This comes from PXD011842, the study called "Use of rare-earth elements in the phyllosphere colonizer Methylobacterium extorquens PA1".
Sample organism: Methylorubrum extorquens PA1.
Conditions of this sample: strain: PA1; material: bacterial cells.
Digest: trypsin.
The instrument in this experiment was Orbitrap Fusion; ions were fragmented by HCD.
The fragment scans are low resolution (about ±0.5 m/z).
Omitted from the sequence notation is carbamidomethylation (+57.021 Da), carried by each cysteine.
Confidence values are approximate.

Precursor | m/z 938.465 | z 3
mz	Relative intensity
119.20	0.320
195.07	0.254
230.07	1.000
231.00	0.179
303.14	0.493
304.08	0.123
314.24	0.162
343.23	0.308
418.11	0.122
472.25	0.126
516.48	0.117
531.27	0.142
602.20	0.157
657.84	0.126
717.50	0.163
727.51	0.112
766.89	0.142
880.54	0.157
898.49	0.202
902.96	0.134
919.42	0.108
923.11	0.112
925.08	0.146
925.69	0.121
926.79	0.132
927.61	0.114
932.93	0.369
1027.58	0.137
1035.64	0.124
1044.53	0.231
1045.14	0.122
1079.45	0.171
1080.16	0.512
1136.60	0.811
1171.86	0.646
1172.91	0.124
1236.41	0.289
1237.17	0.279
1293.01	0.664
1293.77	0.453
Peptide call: TQLEALAENVRDFGIEFYDALDQR
Match confidence: 0.99
Other possibilities: none
Modifications: none
Molecular formula: C124H189N33O42
Calculated mass: 2812.3668 Da
Matched intensity: 46%
Bonds covered: 12 of 23
Organism: Methylorubrum extorquens
Precursor neutral mass: 2812.373 Da
Peaks accounted for:
303.14,y2
418.11,y3
531.27,y4
602.20,y5
717.50,y6
880.54,y7
1027.58,y8
1079.45,y18++
1171.86,y20++
1236.41,y21++
1293.01,y22++
230.07,b2
343.23,b3
472.25,b4
727.51,b7